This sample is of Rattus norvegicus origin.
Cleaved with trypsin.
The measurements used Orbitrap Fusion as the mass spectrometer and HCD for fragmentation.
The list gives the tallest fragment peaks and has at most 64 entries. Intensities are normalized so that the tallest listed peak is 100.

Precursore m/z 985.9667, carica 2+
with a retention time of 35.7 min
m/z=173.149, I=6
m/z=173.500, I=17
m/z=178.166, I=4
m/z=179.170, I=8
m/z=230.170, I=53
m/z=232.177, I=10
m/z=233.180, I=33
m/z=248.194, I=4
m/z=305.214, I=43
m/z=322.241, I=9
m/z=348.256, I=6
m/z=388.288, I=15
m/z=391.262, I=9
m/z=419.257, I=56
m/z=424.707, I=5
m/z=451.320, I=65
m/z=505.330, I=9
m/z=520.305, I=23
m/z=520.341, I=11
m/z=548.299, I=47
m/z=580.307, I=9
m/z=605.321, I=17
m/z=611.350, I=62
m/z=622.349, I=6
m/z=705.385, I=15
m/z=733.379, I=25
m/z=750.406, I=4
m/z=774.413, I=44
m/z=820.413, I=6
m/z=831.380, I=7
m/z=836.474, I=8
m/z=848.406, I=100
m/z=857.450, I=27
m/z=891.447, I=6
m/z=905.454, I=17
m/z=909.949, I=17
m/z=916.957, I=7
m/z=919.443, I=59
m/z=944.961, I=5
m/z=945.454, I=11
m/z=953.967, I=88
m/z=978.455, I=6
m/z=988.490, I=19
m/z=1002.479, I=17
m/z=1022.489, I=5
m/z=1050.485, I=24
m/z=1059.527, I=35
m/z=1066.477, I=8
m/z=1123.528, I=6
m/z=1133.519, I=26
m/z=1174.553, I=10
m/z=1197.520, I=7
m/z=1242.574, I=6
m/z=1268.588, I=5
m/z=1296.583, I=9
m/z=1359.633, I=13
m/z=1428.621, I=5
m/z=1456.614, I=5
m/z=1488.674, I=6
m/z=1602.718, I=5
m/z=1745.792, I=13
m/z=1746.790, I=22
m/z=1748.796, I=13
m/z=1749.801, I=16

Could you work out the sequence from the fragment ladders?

At charge 2+, a precursor m/z of 985.9667 gives a neutral mass of 1969.919 Da.

y ions in order from the C-terminus, measured from water plus a proton (19.018):
y1 451.320: +432.302 = K(+304.21)
y2 611.350: +160.030 = C(+57.02)
y3 774.413: +163.063 = Y
y4 905.454: +131.041 = M
y6 1123.528: +218.074 = tentatively A + M(+15.99), or M + S, order unknown
Whole peptide (MH+) minus the last y ion: 847.40 = residues not identified by this step

b series, reading in from the N-terminus, initial value a proton (1.007):
b1 419.257: +418.250 = N with the terminal +304.21
b2 548.299: +129.042 = E
b3 605.321: +57.022 = G
b4 733.379: +128.058 = Q
b5 848.406: +115.027 = D
b6 919.443: +71.037 = A
b7 1066.477: +147.034 = M(+15.99)
b8 1197.520: +131.043 = M
Going from the last b ion to the whole peptide (MH+ minus water): 755.40 = residues not identified by this step

Spectrum assigned to [TMTpro]-NEGQDAM[Oxidation]MYC[Carbamidomethyl]K[TMTpro] (calc. 1969.919 Da).

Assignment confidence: fairly high
Not ruled out: [TMTpro]-NEGQDAMM[Oxidation]YC[Carbamidomethyl]K[TMTpro] | very low
Ion assignments for the first candidate: 451.32 -> y1, 611.35 -> y2, 774.41 -> y3, 905.45 -> y4, 1123.53 -> y6, 419.26 -> b1, 548.30 -> b2, 605.32 -> b3, 733.38 -> b4, 848.41 -> b5, 919.44 -> b6, 1066.48 -> b7, 1197.52 -> b8, 988.49 -> y5-CH4SO, 1059.53 -> y6-CH4SO, 1174.55 -> y7-CH4SO, 1359.63 -> y9-CH4SO, 1488.67 -> y10-CH4SO, 831.38 -> b5-NH3, 1002.48 -> b7-CH4SO, 1133.52 -> b8-CH4SO, 1296.58 -> b9-CH4SO, 1456.61 -> b10-CH4SO, 391.26 -> a1, 520.31 -> a2, 705.39 -> a4, 820.41 -> a5, 891.45 -> a6, 953.97 -> precursor-CH4SO²⁺, 305.21 -> cleaved tag